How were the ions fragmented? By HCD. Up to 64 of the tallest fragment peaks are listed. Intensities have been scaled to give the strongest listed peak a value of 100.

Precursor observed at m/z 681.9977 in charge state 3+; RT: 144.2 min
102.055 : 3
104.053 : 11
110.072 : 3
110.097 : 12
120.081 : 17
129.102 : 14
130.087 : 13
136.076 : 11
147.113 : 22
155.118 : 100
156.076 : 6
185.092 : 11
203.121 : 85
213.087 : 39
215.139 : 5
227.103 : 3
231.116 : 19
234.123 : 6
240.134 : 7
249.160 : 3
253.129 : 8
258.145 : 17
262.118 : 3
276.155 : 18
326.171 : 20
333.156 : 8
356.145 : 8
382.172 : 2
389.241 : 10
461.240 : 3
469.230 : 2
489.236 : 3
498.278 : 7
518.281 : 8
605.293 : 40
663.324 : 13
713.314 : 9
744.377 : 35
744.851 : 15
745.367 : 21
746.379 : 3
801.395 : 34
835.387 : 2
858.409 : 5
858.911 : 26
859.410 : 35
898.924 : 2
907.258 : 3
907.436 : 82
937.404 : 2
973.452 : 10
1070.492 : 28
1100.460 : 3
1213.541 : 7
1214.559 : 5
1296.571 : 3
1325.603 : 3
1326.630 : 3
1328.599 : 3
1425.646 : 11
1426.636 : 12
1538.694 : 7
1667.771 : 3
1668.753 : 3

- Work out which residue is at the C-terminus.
  It is lysine (K).

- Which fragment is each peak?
  147.113 (y(1)), 276.155 (y(2)), 389.241 (y(3)), 518.281 (y(4)), 744.377 (y(6)), 859.410 (y(7)), 663.324 (y(10)++), 744.851 (y(11)++), 801.395 (y(12)++), 858.911 (y(13)++), 907.436 (y(14)++), 605.293 (y(14)+++), 231.116 (b(2)), 129.102 (y(1)-H2O), 130.087 (y(1)-NH3), 258.145 (y(2)-H2O), 898.924 (y(14)-NH3++), 203.121 (a(2)), 185.092 (internal PD-CO), 213.087 (internal PD), 227.103 (internal PE), 326.171 (internal PDL), 356.145 (internal PEE), 469.230 (internal PEEI), 489.236 (internal PDLY), 102.055 (immonium E), 104.053 (immonium M), 120.081 (immonium F), 136.076 (immonium Y)

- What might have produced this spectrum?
  VMPDLYFYRDPEEIEK (99%)